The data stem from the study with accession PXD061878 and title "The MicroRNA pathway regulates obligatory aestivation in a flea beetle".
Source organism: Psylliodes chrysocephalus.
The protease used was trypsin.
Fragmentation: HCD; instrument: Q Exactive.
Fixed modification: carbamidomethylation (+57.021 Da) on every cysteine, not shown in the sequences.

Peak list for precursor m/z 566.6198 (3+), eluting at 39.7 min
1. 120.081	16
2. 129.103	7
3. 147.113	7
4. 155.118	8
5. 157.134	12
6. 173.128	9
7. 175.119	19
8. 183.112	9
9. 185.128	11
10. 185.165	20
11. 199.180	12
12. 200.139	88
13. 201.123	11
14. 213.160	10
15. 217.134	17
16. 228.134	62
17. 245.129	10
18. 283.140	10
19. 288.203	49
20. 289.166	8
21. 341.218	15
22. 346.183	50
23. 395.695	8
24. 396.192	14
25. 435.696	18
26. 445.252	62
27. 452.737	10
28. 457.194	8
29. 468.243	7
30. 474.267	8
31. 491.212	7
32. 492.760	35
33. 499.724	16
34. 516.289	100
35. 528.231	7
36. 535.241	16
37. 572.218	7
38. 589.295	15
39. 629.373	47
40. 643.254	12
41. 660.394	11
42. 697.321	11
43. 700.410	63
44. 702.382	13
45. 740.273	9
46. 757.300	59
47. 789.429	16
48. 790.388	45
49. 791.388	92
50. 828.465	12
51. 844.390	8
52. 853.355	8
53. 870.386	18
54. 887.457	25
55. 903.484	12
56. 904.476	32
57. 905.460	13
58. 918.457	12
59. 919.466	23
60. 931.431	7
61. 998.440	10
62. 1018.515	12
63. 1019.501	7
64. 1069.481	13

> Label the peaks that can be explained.
y1	175.119
int. AVG	228.134
y2	289.166
int. LAVG	341.218
y3	346.183
y4	445.252
int. PTEE	457.194
y5	516.289
b5	528.231
int. PTEED	572.218
y6	629.373
b6	643.254
y7	700.410
b7-17	740.273
b7	757.300
y8	828.465
b8-17	853.355
b8	870.386
b9	998.440
b10	1069.481

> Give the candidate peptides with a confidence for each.
* APTEEDNLQALAVGNR | confident, 99%